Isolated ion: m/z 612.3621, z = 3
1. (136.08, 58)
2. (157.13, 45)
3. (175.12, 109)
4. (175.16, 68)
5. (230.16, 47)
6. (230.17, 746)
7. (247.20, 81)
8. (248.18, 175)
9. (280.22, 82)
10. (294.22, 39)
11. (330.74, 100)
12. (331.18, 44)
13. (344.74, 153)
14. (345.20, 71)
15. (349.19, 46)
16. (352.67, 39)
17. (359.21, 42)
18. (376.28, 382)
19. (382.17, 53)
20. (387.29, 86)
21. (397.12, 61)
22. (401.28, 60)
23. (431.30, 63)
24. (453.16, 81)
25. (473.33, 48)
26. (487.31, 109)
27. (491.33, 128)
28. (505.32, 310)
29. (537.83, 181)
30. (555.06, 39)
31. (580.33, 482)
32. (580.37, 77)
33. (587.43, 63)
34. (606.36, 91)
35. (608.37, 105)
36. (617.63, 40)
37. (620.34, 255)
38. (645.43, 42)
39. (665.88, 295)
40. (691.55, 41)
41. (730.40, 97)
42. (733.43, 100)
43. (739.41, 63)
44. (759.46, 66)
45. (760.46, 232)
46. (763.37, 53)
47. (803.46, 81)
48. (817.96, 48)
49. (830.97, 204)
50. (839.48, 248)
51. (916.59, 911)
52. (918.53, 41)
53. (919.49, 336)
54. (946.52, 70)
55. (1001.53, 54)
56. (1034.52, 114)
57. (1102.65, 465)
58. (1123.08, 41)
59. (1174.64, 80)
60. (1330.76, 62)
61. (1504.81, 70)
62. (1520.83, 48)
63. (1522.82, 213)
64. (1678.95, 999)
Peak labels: b4 916.59, intact tag 230.17, b6 1102.65, y1 376.28, y6 919.49, y2 505.32, b8++ 665.88, y3 620.34, b2++ 344.74, y7 1034.52, b5++ 487.31, b7++ 608.37, y4 733.43, b9++ 730.40, precursor-H2O+++ 606.36, b1 587.43, b8 1330.76, b3++ 401.28, b1++ 294.22
Peptide candidates:
1. [+229.1629]-K[+229.1629]TLDGELDEK[+229.1629] 99%
Calculated mass: 1834.0656 Da
Precursor mass error: -0.6 ppm
Bonds covered: 9 of 9
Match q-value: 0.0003
Source protein: Laminin subunit beta-1 (Lamb1, P02469)

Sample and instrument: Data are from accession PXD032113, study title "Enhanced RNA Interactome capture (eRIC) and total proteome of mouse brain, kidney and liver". This sample is of Mus musculus origin. Experimental condition: strain: C57BL/6J; genotype: wild type. Proteins were subjected to digestion with trypsin. Analysis was carried out on Orbitrap Fusion Lumos.